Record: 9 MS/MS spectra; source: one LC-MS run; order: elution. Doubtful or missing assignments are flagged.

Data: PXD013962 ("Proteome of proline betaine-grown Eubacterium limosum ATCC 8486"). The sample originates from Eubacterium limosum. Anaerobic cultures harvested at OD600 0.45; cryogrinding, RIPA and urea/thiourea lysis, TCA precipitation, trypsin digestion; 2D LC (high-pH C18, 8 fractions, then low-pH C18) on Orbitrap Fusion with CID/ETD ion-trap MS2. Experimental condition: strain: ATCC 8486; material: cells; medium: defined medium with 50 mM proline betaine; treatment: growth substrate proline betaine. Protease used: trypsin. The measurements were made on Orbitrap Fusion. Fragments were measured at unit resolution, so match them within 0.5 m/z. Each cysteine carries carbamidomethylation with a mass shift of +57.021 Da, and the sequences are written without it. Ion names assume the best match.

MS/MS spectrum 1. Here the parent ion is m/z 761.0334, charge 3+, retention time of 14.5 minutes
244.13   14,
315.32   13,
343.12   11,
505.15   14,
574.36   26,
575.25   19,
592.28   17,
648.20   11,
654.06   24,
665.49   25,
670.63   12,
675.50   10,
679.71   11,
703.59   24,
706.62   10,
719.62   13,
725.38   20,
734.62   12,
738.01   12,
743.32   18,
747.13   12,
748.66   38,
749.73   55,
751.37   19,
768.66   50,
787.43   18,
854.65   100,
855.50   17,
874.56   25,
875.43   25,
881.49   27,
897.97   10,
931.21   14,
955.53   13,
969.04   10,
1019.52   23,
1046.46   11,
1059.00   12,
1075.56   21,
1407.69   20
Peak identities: -
Candidates, best first: no reliable match

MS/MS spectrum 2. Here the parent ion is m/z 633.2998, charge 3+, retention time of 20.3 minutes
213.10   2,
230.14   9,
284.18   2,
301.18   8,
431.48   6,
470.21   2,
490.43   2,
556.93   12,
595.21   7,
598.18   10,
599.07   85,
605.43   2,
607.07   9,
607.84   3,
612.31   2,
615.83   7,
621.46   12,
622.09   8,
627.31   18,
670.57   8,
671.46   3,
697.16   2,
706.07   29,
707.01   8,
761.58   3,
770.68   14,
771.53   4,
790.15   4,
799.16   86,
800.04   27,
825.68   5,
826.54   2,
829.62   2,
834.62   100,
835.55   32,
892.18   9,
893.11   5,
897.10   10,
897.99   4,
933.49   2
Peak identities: -
Candidates, best first: not identified

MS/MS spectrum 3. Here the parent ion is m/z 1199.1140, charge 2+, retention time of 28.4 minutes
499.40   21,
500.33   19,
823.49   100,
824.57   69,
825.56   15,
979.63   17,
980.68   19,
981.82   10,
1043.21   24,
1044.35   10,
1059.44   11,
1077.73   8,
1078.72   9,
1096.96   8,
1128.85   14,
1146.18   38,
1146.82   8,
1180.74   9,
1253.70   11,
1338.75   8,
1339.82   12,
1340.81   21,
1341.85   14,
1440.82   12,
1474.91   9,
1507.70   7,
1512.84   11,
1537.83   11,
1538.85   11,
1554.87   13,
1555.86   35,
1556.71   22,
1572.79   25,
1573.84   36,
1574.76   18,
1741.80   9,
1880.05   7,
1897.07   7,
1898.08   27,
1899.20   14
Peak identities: -
Candidates, best first: unassigned

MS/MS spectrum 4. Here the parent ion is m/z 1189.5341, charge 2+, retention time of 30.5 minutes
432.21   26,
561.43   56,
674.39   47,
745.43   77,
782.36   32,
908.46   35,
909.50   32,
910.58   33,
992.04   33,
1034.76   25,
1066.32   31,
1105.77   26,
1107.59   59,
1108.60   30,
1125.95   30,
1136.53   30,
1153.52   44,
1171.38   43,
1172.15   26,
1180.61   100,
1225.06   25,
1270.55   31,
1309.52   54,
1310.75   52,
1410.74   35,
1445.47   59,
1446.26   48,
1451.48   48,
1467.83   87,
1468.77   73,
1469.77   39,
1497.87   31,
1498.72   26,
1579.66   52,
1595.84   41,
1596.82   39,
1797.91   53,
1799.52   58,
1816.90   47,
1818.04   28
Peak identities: -
Candidates, best first: no confident match

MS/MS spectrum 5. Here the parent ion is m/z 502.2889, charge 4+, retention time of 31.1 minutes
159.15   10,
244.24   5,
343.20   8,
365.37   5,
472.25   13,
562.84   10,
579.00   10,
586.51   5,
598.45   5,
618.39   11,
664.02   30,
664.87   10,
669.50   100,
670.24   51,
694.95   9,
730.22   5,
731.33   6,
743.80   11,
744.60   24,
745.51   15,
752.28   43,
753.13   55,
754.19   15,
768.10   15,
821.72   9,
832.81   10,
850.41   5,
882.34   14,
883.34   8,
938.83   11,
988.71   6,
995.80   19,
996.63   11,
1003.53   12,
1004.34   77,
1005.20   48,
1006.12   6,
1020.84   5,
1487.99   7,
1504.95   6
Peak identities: -
Candidates, best first: no peptide assigned

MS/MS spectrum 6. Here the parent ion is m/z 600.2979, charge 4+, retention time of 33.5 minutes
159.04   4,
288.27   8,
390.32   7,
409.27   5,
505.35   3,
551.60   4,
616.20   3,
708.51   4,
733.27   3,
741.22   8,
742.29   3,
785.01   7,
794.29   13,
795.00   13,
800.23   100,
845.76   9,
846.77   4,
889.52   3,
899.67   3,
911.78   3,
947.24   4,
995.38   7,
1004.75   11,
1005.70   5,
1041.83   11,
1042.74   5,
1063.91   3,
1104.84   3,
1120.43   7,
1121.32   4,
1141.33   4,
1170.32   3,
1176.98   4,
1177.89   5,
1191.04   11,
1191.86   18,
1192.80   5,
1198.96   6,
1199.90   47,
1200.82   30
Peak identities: -
Candidates, best first: no peptide assigned

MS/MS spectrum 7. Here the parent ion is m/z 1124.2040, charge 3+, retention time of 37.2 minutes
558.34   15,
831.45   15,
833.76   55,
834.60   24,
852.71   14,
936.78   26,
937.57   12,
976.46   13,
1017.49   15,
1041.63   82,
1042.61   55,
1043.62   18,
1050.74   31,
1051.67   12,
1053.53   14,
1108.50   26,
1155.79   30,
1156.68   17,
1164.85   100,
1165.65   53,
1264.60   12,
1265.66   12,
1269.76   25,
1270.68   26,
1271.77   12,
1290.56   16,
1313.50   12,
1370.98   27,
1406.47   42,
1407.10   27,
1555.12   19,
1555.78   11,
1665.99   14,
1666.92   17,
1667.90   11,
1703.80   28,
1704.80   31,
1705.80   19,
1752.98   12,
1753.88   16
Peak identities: -
Candidates, best first: no peptide assigned

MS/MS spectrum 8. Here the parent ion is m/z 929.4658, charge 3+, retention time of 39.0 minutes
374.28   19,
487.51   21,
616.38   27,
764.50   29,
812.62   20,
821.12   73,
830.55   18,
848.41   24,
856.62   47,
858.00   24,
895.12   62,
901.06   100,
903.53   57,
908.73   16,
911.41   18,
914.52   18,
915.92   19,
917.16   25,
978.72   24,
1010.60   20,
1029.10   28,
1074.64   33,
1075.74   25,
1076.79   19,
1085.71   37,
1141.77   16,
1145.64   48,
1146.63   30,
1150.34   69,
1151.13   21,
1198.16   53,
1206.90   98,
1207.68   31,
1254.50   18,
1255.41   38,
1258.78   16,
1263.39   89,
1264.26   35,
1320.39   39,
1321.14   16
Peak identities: -
Candidates, best first: unidentified

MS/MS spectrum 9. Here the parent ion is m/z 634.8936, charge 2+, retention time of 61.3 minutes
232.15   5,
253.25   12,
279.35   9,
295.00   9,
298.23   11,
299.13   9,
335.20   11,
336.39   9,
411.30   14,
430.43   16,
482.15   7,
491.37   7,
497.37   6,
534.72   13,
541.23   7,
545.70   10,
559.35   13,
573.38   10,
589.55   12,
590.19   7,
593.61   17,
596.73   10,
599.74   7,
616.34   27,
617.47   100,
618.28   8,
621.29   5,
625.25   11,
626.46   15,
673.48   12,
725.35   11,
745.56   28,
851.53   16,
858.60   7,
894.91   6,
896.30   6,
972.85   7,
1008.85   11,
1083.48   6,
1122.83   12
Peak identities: 589.55 is y5, 745.56 is y6, 858.60 is y7, 411.30 is b4, 1122.83 is b10
Candidates, best first:
  LPLSLRGTRQK (uncertain)